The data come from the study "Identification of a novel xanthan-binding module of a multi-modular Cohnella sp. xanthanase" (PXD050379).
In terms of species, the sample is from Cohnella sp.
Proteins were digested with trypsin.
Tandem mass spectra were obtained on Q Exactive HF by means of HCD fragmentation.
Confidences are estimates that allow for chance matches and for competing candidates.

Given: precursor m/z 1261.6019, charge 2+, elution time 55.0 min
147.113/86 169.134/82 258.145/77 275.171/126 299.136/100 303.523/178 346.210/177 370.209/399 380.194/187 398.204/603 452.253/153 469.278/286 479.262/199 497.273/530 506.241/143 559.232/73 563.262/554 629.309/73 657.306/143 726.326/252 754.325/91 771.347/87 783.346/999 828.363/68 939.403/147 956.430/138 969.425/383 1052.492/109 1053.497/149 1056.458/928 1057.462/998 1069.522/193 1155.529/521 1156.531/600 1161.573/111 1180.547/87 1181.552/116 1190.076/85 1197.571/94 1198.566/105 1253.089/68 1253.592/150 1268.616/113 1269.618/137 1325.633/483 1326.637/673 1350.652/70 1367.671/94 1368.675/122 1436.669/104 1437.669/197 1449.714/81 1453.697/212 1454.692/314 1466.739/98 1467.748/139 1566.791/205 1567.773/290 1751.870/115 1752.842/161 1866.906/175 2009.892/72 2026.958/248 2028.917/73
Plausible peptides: {"SGGPVVC[Carbamidomethyl]NGQLQGIVSWGYGC[Carbamidomethyl]AQK": "99%"}
Mods: carbamidomethylation on C7 and carbamidomethylation on C21
Formula: C108H168N32O34S2
Calculated mass: 2521.1842 Da
Error: +2.0 ppm
Intensity explained: 86%
Bonds covered: 20 of 23
Protein: Trypsin (P00761)
Assignments: y1 at 147.113, y2-17 at 258.145, y2 at 275.171, b4 at 299.136, y3 at 346.210, a5 at 370.209, b5-18 at 380.194, b5 at 398.204, a6 at 469.278, b6-18 at 479.262, b6 at 497.273, y4 at 506.241, y5 at 563.262, a7 at 629.309, b7 at 657.306, y6 at 726.326, b8-17 at 754.325, b8 at 771.347, y7 at 783.346, b9 at 828.363, b10-17 at 939.403, b10 at 956.430, y8 at 969.425, b11-17 at 1052.492, y9 at 1056.458, y9 iso1 at 1057.462, b11 at 1069.522, y10 at 1155.529, y10 iso1 at 1156.531, b12-17 at 1180.547, b12-17 iso1 at 1181.552, b12 at 1197.571, b12 iso1 at 1198.566, p-17^2 at 1253.089, p-17^2 iso1 at 1253.592, y11 at 1268.616, y11 iso1 at 1269.618, y12 at 1325.633, y12 iso1 at 1326.637, b14-17 at 1350.652, b14 at 1367.671, b14 iso1 at 1368.675, y13-17 at 1436.669, b15-17 at 1449.714, y13 at 1453.697, y13 iso1 at 1454.692, b15 at 1466.739, b15 iso1 at 1467.748, y14 at 1566.791, y16 at 1751.870